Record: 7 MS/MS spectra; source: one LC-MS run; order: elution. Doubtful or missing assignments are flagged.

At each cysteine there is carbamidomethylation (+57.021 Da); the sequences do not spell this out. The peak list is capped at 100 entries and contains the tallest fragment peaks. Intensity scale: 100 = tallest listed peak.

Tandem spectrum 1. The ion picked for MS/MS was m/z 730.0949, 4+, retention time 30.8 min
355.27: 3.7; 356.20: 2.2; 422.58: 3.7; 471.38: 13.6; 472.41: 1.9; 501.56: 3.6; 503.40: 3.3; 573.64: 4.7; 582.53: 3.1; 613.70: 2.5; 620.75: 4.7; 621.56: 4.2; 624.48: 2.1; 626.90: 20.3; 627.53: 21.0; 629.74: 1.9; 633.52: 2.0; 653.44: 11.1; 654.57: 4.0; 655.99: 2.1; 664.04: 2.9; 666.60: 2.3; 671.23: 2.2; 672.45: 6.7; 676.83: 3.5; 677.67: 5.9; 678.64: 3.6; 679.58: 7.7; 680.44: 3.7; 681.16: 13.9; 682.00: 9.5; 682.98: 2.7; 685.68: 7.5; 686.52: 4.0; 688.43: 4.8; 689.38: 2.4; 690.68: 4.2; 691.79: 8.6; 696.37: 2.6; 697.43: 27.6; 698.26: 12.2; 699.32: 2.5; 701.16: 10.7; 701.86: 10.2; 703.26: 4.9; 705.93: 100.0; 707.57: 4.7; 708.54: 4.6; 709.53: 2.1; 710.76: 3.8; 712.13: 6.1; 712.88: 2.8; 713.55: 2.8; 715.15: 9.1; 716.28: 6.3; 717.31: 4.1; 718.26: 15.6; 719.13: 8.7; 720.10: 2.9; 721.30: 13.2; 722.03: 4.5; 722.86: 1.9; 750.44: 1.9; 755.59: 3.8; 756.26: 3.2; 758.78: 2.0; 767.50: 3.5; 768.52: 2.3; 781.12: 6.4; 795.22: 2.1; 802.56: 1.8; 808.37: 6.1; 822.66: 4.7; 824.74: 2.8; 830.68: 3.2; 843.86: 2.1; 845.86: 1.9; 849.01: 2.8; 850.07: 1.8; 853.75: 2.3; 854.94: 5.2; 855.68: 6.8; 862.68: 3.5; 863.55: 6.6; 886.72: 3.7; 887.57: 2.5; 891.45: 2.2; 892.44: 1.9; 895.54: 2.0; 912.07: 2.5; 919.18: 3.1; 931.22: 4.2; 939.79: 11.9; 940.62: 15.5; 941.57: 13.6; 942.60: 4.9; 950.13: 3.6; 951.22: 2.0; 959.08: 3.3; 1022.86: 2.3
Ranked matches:
  VVRPRS(ph)PS(ph)PPQQAPN(deam)GSPHNPPQPSK	tentative, 50%
  VVRPRS(ph)PS(ph)PPQQAPNGSPHN(deam)PPQPSK	doubtful, 5%
Peak identities for the leading candidate: 705.93 = prec-H3PO4^4, 471.38 = b8-H3PO4^2, 939.79 = y18^2, 653.44 = y6, 715.15 = y14^2 or y20^3, 654.57 = y6 isotope, 355.27 = b3, 767.50 = y7

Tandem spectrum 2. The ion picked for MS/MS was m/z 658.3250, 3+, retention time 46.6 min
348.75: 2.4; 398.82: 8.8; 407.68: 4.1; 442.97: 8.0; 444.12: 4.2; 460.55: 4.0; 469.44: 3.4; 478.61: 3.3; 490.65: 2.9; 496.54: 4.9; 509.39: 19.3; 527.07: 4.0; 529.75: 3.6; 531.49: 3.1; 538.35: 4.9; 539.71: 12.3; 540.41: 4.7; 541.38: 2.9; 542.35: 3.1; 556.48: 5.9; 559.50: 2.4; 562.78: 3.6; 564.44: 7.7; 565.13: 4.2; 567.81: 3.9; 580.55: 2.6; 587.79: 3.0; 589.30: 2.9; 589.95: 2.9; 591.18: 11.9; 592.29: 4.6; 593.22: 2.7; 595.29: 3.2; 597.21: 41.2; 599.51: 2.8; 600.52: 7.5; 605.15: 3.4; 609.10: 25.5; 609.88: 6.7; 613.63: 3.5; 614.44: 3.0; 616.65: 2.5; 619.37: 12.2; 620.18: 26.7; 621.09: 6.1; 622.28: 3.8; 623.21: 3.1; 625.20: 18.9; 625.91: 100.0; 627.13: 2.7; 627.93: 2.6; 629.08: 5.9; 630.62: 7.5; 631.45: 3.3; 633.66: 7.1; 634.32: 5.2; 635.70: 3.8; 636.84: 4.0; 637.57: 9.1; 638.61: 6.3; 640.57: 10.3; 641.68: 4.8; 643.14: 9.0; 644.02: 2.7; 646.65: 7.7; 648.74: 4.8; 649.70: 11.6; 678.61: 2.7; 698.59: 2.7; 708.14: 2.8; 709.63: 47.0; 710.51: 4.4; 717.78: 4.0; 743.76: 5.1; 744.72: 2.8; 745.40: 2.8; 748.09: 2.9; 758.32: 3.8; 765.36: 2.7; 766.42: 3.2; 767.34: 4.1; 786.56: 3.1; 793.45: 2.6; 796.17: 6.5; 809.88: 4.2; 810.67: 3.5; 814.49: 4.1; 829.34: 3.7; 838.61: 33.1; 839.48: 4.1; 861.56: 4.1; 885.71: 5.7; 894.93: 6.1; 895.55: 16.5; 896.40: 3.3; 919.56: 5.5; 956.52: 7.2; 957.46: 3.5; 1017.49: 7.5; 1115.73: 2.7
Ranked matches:
  ALLGSNPNKPS(ph)PPSSPSSR	fairly confident, 85%
  ALLGSNPNKPSPPSS(ph)PSSR	doubtful, 10%
Modifications: phosphorylation on S11; Precursor mass error: +5.9 ppm; Peptide ends: one end was not made by the enzyme; Order not fixed by the main ion series: A1-L2, G4-N6, P7-N8, P10-S11, S14-R19
Peak identities for the leading candidate: 625.91 = prec-H3PO4^3, 709.63 = y13^2, 597.21 = y17^3, 838.61 = y16^2, 620.18 = y6, 895.55 = b9, 539.71 = y10^2, 621.09 = y6 isotope, 767.34 = b8, 814.49 = y8, 896.40 = b9 isotope

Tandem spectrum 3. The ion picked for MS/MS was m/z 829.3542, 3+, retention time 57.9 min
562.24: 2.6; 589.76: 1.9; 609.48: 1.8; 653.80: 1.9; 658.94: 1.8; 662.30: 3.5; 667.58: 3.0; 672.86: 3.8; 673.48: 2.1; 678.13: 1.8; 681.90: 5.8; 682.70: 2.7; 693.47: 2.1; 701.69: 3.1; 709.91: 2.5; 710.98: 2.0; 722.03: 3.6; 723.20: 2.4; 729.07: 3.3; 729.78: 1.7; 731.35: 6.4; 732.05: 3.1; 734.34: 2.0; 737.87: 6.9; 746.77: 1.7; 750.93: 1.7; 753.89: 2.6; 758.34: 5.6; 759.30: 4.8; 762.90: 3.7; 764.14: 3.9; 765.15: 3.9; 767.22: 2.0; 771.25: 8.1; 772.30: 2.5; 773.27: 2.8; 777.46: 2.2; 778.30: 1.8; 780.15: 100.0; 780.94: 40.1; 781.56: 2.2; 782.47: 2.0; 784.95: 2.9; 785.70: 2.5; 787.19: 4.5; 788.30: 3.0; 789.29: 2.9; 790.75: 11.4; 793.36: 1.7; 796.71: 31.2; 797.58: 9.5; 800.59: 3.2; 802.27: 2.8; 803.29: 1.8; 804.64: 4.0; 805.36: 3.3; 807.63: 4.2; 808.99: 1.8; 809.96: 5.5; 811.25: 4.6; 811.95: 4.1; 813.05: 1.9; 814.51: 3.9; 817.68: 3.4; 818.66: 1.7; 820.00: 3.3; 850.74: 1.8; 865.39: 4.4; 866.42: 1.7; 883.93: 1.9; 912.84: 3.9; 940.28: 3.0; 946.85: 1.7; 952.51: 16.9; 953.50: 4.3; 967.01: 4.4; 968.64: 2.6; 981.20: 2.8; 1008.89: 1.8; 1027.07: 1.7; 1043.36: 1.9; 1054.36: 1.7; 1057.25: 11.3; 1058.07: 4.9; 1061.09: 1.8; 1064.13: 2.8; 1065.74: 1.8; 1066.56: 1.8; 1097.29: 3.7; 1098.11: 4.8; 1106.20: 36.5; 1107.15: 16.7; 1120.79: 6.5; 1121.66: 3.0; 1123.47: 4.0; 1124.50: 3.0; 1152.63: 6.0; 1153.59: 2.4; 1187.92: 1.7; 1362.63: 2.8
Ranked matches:
  NCPT(ph)PTRTDPISLSNCTEDAR via the M+1 peak	fairly confident, 90%
  N(deam)CPT(ph)PTRTDPISLSNCTEDAR	doubtful, 5%
Modifications: phosphorylation on T4; Order not fixed by the main ion series: N1-C2, P3-D9, P10-I11, S12-L13, N15-R21
Peak identities for the leading candidate: 1106.20 = y19^2, 796.71 = prec-H3PO4^3, 952.51 = y8, 1057.25 = y19-H3PO4^2, 1152.63 = y10, 865.39 = y7, 953.50 = y8 isotope, 1123.47 = b9, 1124.50 = b9 isotope, 1153.59 = y10 isotope, 866.42 = y7 isotope

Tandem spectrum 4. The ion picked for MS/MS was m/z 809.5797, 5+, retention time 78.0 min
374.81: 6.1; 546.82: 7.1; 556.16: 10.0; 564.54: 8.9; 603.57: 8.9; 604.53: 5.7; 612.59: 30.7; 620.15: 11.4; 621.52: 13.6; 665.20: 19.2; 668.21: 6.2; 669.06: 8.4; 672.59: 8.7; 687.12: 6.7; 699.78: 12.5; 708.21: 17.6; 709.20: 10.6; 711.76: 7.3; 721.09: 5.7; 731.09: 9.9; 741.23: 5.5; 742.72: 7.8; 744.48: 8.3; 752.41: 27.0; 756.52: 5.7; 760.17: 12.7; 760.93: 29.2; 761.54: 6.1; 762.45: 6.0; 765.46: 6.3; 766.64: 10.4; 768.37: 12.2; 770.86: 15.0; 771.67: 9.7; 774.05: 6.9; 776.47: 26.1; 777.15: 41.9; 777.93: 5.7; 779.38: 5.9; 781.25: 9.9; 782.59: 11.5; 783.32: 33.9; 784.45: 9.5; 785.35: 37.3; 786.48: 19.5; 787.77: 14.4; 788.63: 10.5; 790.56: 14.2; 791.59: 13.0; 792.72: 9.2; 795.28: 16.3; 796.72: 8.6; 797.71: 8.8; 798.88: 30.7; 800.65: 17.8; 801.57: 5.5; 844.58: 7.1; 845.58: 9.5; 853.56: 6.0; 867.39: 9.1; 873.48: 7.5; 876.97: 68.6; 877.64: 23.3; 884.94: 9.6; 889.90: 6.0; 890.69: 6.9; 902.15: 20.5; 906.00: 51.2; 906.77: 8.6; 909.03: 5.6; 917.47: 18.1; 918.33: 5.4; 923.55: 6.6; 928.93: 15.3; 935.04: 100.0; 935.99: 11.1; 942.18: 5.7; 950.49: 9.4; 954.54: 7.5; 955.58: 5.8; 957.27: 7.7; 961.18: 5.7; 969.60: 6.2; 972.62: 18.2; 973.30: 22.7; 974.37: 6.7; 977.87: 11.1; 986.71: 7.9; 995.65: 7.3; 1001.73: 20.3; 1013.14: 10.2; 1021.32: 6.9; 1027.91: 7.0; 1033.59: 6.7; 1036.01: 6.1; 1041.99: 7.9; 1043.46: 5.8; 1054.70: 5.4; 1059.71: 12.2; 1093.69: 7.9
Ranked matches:
  RPPSQSLTSSSLSSPDIFDSPS(ph)PEEDKEEHISLAHR via the M+1 peak	doubtful, 25%
  RPPSQSLTSSSLSSPDIFDSPSPEEDKEEHIS(ph)LAHR via the M+1 peak	doubtful, 15%
  RPPSQSLTSSSLSSPDIFDS(ph)PSPEEDKEEHISLAHR via the M+1 peak	doubtful, 10%
Peak identities for the leading candidate: 935.04 = y24^3, 876.97 = y22^3, 906.00 = y23^3, 621.52 = b12^2, 845.58 = y14^2, 867.39 = b8, 954.54 = b9, 955.58 = b9 isotope

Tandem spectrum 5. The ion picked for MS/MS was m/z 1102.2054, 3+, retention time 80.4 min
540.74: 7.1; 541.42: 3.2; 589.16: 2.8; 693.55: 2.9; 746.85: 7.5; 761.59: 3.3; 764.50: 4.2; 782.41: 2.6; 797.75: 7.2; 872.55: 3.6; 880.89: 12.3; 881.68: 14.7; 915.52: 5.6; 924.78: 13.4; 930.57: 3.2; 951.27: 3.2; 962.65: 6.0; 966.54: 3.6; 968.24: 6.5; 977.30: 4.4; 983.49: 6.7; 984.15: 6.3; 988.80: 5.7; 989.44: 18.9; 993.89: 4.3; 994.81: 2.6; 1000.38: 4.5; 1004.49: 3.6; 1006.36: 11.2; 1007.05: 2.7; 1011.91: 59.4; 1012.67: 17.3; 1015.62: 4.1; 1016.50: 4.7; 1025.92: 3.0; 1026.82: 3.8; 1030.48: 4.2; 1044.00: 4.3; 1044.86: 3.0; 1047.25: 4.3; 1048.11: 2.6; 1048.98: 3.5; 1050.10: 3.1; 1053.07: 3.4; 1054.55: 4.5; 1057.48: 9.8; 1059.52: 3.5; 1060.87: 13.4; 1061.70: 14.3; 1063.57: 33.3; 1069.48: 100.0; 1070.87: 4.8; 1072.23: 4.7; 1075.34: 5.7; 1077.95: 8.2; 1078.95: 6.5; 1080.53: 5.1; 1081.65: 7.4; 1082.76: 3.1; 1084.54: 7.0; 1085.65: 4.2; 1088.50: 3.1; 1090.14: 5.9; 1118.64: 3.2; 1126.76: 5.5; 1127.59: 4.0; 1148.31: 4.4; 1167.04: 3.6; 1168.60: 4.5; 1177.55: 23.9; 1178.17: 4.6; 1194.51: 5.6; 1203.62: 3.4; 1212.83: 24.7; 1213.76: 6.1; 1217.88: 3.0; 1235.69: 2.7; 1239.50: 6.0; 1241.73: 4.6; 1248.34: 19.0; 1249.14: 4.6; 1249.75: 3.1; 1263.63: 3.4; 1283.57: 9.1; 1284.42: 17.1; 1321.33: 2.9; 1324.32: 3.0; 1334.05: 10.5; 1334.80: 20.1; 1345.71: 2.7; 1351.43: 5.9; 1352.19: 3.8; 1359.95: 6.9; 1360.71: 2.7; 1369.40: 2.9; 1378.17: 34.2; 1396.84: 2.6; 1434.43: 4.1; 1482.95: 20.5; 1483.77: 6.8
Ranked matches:
  TAS(ph)PLSTAAATMVSSSPATPSNIPHKPSQSTAK via the M+1 peak	tentative, 50%
  T(ph)ASPLSTAAATMVSSSPATPSNIPHKPSQSTAK via the M+1 peak	doubtful, 30%
  T(ph)ASPLSTAAATMVSSSPATPSN(deam)IPHKPSQSTAK	doubtful, 10%
  T(ph)ASPLSTAAATMVSSSPATPSNIPHKPSQ(deam)STAK	doubtful, 5%
Peak identities for the leading candidate: 1069.48 = prec-H3PO4^3, 1011.91 = y20^2, 1378.17 = y28^2, 1063.57 = b23-H3PO4^2 or y10-NH3, 1212.83 = y24^2, 1177.55 = y23^2, 1482.95 = y30^2, 1248.34 = y25^2, 1060.87 = y21^2, 924.78 = y18^2, 880.89 = y17^2, 1334.05 = y27^2, 1283.57 = y26^2, 983.49 = y9, 1080.53 = y10, 782.41 = b9-H3PO4

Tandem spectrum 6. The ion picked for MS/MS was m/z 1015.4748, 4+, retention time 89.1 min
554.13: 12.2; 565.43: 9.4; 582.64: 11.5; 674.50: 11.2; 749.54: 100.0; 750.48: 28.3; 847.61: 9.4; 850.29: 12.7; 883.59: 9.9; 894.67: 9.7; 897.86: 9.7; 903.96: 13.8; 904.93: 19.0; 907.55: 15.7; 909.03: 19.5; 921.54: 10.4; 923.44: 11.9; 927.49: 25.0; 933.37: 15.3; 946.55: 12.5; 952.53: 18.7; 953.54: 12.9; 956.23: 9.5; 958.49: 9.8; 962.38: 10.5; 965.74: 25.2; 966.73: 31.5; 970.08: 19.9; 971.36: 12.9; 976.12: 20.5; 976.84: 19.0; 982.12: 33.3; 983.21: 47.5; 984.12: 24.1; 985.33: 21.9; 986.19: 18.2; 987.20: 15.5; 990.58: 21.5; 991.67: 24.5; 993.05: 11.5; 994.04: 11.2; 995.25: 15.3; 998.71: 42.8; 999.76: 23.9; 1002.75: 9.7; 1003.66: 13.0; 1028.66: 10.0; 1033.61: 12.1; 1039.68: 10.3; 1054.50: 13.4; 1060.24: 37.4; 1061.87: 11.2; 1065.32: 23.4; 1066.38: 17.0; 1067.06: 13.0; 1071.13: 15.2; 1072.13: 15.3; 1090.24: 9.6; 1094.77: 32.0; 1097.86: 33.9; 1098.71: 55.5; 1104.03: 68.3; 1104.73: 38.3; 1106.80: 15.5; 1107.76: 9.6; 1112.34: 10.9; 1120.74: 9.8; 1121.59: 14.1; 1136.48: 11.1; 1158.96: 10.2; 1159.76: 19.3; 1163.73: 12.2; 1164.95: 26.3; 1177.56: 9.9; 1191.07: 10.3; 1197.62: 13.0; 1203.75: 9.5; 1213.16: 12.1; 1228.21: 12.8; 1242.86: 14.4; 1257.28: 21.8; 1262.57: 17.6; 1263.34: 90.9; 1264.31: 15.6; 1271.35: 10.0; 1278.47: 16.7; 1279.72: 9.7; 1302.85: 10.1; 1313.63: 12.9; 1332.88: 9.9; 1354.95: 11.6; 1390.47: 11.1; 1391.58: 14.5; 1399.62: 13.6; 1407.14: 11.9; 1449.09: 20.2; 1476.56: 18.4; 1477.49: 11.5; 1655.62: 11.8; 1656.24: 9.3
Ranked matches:
  SPLRTS(ph)LSSLRSEHS(ph)N(deam)GTVAPDSPAADGPM(ox)LPSPPVPR via the M+1 peak	doubtful, 20%
  S(ph)PLRTS(ph)LSSLRSEHSNGTVAPDSPAADGPM(ox)LPSPPVPR via the M+2 peak	doubtful, 10%
  S(ph)PLRTSLS(ph)SLRSEHSNGTVAPDSPAADGPM(ox)LPSPPVPR via the M+2 peak	doubtful, 5%
  S(ph)PLRTSLSSLRS(ph)EHSNGTVAPDSPAADGPM(ox)LPSPPVPR via the M+2 peak	doubtful, 5%
Peak identities for the leading candidate: 749.54 = y7, 1263.34 = b36^3, 1104.03 = b31^3, 750.48 = y7 isotope, 1278.47 = y12 or b11, 1106.80 = y10, 1163.73 = y11, 1390.47 = y27^2 or b26^2, 1271.35 = b23^2, 1107.76 = y10 isotope, 565.43 = y5

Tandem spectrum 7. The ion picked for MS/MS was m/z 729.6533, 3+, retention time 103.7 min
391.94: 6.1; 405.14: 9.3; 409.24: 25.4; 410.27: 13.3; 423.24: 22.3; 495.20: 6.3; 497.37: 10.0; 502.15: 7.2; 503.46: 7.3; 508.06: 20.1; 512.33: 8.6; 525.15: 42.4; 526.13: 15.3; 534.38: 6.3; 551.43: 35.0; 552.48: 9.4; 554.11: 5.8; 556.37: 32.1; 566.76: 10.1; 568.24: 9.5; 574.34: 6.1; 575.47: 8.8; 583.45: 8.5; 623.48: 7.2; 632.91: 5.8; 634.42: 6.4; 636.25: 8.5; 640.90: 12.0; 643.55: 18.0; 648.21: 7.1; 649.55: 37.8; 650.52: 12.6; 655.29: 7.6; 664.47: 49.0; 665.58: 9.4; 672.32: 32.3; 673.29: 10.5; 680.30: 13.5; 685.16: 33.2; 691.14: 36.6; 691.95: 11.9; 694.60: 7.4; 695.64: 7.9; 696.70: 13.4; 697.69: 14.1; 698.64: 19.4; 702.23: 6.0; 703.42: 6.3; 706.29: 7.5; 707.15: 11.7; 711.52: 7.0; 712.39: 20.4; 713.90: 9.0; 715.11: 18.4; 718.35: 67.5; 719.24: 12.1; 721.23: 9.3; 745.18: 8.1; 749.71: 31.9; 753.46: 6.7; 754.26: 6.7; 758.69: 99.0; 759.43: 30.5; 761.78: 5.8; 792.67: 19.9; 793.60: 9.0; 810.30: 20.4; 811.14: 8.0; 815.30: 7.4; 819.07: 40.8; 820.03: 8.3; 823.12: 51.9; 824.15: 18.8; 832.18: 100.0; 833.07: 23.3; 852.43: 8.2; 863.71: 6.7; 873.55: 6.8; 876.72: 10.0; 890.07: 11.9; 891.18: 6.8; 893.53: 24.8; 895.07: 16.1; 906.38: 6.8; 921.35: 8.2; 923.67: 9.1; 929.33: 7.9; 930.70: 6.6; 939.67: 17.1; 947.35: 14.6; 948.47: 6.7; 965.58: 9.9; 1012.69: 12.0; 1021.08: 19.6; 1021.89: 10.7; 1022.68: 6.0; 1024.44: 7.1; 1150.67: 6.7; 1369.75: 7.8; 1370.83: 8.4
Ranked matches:
  GSS(ph)NVFSMFEQTQIQEFK	tentative, 55%
  GS(ph)SNVFSMFEQTQIQEFK	tentative, 40%
Peak identities for the leading candidate: 832.18 = y13^2, 758.69 = y12^2, 664.47 = y5, 525.15 = b5, 819.07 = b14^2, 649.55 = y10^2 or b12-H3PO4^2, 551.43 = y4, 672.32 = b6, 759.43 = b7, 409.24 = b4-NH3, 893.53 = y7, 423.24 = y3, 792.67 = y6, 1021.08 = b17^2, 698.64 = b12^2, 715.11 = y11^2, 526.13 = b5 isotope, 947.35 = b16^2, 673.29 = b6 isotope, 665.58 = y5 isotope, 552.48 = y4 isotope, 793.60 = y6 isotope, 655.29 = b6-NH3, 1150.67 = y9, 753.46 = b13-H2O^2, 534.38 = y4-NH3, 574.34 = b6-H3PO4

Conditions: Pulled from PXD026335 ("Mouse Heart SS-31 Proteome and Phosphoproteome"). Derived from Mus musculus. Conditions of this sample: material: heart; extract: phosphopeptide enrichment (Fe-IMAC); method: LTQ Orbitrap Velos, CID ion trap MS/MS. Protein cleavage by trypsin. Precursors were fragmented using CID. MS2 resolution: low (0.5 m/z tolerance).